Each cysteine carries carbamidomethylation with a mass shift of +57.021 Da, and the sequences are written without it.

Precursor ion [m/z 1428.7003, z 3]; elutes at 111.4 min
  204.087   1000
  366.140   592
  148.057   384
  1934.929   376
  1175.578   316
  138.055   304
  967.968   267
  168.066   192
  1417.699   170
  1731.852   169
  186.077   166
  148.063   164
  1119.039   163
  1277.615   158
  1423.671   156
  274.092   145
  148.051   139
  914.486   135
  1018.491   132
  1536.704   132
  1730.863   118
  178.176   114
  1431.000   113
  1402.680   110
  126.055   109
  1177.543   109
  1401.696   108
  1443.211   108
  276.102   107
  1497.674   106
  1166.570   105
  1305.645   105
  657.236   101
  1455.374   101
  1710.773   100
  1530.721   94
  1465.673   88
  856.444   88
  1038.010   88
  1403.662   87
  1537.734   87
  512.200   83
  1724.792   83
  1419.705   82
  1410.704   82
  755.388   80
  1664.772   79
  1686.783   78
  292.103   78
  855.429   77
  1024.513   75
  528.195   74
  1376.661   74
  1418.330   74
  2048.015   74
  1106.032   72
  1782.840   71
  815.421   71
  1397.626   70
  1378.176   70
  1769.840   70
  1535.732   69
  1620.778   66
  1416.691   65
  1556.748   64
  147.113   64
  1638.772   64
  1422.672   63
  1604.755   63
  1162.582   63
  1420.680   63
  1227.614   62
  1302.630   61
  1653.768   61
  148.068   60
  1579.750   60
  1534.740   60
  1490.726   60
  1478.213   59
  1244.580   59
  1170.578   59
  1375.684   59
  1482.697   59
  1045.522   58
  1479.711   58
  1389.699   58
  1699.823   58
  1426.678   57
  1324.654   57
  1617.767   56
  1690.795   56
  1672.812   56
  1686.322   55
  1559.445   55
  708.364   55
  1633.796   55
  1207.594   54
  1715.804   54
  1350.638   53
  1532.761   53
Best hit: KVEETDIVMQEVETVSQQYLPLSTACSSIYFTMESLK
Confidence: firm
Monoisotopic mass: 4283.0575 Da | Bonds covered: 17 of 36 | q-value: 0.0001 | Neutral mass: 4283.079 Da
Peak annotations: {"y1": 147.113, "y6": 708.364, "b7": 815.421, "y7": 855.429, "b8": 914.486, "y17++": 967.968, "y8": 1018.491, "y18++": 1024.513, "b9": 1045.522, "y19++": 1106.032, "b19++": 1119.039, "b20-H2O++": 1166.570, "b20++": 1175.578, "y22++": 1277.615, "b11": 1302.630, "y11": 1305.645, "b12": 1401.696, "y12": 1465.673, "y13": 1536.704, "b29++": 1633.796, "y15": 1724.792, "b15": 1730.863, "b15 iso1": 1731.852, "y17": 1934.929, "y18": 2048.015}

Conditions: The sample: organism: Mus musculus; material: brain; treatment: untreated; extract: MAX glycopeptide enrichment. Protein digestion was performed with trypsin. These are HCD spectra acquired on Orbitrap Fusion Lumos.